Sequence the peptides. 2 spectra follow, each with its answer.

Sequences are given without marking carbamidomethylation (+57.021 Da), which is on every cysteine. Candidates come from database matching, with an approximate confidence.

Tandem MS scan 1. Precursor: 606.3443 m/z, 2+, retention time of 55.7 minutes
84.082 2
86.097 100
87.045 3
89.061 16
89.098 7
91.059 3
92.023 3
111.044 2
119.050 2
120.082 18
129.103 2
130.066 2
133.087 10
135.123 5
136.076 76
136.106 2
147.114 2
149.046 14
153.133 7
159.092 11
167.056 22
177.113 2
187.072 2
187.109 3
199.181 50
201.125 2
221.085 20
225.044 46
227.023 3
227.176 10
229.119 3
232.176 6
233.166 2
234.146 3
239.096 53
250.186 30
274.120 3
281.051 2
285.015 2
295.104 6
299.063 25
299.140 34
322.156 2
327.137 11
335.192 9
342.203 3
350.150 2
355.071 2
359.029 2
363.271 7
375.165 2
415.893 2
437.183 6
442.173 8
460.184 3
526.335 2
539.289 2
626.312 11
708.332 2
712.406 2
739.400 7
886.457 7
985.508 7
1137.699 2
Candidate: LLDASWYLPK(+6.02), fairly high
Protein match: 3-mercaptopyruvate sulfurtransferase (Mpst, Q99J99) | Residues whose order the peaks leave open: A4-W6
Marked peaks: 153.13 is y1 +K(+6.02); 250.19 is y2 +P; 363.27 is y3 +L; 526.34 is y4 +Y; 985.51 is y8; 227.18 is b2 +LL; 342.20 is b3 +D; 135.12 is y1-H2O; 136.11 is y1-NH3; 232.18 is y2-H2O; 199.18 is a2; 187.07 is int DA; 201.13 is int LD-CO; 229.12 is int LD; 274.12 is int SW; 322.16 is int WY-CO; 350.15 is int WY; 437.18 is int SWY; 460.18 is int DASW; 86.10 is immonium L/I; 136.08 is immonium Y; 159.09 is immonium W

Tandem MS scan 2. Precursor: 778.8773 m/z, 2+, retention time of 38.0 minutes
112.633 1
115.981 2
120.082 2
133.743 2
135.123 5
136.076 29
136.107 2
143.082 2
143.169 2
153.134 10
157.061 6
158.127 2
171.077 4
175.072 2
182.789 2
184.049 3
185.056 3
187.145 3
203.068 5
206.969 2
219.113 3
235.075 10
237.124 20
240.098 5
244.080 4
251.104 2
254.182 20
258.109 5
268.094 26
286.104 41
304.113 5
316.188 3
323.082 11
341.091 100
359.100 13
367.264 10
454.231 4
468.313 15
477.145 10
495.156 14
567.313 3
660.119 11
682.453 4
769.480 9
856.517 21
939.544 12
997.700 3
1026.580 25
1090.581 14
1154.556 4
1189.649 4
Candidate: DSTYSM(+15.99)SSTLTLTK(+6.02), high
Residues whose order the peaks leave open: D1-S2, S5-M6, T9-L10
Marked peaks: 153.13 is y1 +K(+6.02); 254.18 is y2 +T; 367.26 is y3 +L; 468.31 is y4 +T; 682.45 is y6 +TL; 769.48 is y7 +S; 856.52 is y8 +S; 1090.58 is y10 +SM(+15.99); 203.07 is b2 +DS; 304.11 is b3 +T; 135.12 is y1-H2O; 136.11 is y1-NH3; 939.54 is y9-CH4SO; 1026.58 is y10-CH4SO; 1189.65 is y11-CH4SO; 185.06 is b2-H2O; 286.10 is b3-H2O; 175.07 is a2; 316.19 is int TLT; 136.08 is immonium Y

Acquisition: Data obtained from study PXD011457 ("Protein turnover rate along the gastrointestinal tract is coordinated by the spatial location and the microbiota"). The sample analysed here came from Mus musculus. Epithelial cells were lysed in boiling SDS buffer, digested with LysC by FASP and fractionated by SAX into pH fractions. Mucus samples were prepared by FASP with guanidinium chloride. Analysis was by nanoLC-MS/MS on a Q Exactive. The spectra were recorded with HCD fragmentation.